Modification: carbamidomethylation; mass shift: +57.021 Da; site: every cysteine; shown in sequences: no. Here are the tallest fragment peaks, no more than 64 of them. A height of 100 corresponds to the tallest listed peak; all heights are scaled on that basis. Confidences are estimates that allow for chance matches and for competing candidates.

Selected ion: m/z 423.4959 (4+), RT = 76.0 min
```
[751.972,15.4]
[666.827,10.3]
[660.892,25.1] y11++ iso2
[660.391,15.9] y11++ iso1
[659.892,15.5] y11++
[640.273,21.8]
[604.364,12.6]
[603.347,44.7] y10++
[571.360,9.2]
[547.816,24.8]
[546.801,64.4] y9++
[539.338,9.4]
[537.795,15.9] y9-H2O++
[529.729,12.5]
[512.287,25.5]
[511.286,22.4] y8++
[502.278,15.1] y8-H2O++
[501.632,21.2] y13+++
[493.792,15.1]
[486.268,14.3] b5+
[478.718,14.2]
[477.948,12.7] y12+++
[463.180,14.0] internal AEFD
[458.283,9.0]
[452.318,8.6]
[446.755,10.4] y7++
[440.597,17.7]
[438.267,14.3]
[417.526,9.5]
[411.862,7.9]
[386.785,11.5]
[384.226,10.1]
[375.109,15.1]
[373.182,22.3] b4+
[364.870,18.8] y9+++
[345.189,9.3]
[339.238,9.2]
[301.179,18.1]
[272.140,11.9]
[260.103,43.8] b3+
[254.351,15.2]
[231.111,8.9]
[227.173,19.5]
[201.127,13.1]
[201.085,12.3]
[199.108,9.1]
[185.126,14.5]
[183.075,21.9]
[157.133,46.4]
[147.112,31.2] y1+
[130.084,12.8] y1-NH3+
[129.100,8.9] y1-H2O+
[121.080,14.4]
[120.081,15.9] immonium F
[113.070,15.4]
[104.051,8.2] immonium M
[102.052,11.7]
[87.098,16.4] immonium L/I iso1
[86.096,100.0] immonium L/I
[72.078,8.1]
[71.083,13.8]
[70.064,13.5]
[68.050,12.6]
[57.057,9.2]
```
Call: GMALLLAEFDKINKK
Probability: 99%
Mods: none
Formula: C77H131N19O21S
Calculated mass: 1689.9488 Da
Error: +3.4 ppm
Matched intensity: 49%
Cleavages seen: 8 of 14
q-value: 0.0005
Source protein: ATP synthase 24 kDa subunit (L484_005188, W9QC63)
Position in protein: 268-282
Order not fixed by the main ion series: G1-M2, F9-K14

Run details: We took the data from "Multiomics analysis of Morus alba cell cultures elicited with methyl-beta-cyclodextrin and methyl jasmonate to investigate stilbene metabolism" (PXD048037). The specimen is from Morus alba. Experimental condition: material: suspension culture cells; extract: total protein, phenol extraction, tryptic digest; time: 24 h. The peptides result from digestion with trypsin. MS instrument: 6550 iFunnel Q-TOF LC/MS | fragmentation: CID.